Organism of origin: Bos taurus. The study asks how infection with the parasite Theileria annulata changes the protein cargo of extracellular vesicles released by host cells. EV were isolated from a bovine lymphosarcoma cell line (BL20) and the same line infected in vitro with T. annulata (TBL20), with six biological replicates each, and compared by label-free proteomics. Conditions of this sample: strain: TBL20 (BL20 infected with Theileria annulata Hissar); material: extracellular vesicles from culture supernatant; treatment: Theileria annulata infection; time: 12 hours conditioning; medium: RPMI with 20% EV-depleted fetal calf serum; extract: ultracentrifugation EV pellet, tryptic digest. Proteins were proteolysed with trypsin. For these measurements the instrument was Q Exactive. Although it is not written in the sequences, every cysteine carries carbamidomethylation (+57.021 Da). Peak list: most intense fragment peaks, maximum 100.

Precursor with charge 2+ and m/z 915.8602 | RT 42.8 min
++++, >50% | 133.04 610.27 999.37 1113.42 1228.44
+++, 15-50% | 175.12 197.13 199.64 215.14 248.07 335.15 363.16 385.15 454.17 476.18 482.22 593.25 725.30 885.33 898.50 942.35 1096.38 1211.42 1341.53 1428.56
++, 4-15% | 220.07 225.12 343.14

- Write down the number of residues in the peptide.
  Its length is 15 residues.

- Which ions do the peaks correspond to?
  y(1) +R (175.12); y(2) +C (335.15); y(3) +F (482.22); y(4) +Q (610.27); y(5) +D (725.30); y(6) +C (885.33); y(7) +G (942.35); y(8) +G (999.37); y(9) +N (1113.42); y(10) +D (1228.44); y(11) +L (1341.53); y(12) +S (1428.56); y(4)-NH3 (593.25); y(9)-NH3 (1096.38); y(10)-NH3 (1211.42); b(2)-H2O (225.12); b(3)-H2O (385.15); a(2) (215.14); internal-CS-CO (220.07); internal-CS (248.07); internal-CSLD (476.18); immonium C(cam) (133.04)

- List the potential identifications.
  EICSLDNGGCDQFCR [0.99]

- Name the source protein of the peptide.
  Coagulation factor X (F10, P00743), residues 127 to 141; the same sequence is also encoded elsewhere (other genes: 1).